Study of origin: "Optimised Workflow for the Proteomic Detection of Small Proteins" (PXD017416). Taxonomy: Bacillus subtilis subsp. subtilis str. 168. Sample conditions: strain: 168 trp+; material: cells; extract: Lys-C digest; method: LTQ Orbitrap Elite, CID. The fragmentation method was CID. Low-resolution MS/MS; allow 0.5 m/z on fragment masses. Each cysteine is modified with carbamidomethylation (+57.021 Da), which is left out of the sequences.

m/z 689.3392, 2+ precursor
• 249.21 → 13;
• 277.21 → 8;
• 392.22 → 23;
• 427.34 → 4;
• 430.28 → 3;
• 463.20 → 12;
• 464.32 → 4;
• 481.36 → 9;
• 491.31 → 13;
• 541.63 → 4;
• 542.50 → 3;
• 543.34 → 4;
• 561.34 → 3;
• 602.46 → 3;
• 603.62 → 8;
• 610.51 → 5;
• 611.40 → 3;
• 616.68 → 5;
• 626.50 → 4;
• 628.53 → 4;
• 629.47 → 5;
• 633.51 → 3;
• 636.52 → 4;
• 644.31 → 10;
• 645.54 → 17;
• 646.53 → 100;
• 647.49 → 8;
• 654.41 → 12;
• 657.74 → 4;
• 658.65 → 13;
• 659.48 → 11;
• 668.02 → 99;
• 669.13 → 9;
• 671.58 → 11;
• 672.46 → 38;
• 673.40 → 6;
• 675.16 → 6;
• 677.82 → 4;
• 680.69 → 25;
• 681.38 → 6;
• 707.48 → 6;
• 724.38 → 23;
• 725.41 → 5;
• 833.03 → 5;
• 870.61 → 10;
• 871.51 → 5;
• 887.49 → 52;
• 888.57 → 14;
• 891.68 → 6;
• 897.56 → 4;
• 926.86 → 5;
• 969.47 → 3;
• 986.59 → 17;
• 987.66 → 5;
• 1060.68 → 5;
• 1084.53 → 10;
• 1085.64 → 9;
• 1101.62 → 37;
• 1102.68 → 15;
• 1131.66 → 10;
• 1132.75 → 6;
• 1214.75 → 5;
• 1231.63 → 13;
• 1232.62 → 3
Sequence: LYDVYNEYK(carb)K
How sure: fairly high
Chemical formula: C64H92N14O20
Calculated monoisotopic mass: 1376.6612 Da
Matched intensity: 41%
Species: Bacillus subtilis
Matched peaks:
  887.49 y6+
  1101.62 y8+
  680.69 precursor-H2O++
  724.38 y5+
  392.22 b3+
  986.59 y7+
  1102.68 y8+ 13C
  888.57 y6+ 13C
  249.21 a2+
  491.31 b4+
  1231.63 b9+
  654.41 b5+
  1084.53 y8-NH3+
  481.36 y3+
  1085.64 y8-NH3+ 13C
  277.21 b2+
  707.48 y5-NH3+
  987.66 y7+ 13C
  610.51 y4+
  725.41 y5+ 13C
  897.56 b7+
  969.47 y7-NH3+
  1232.62 b9+ 13C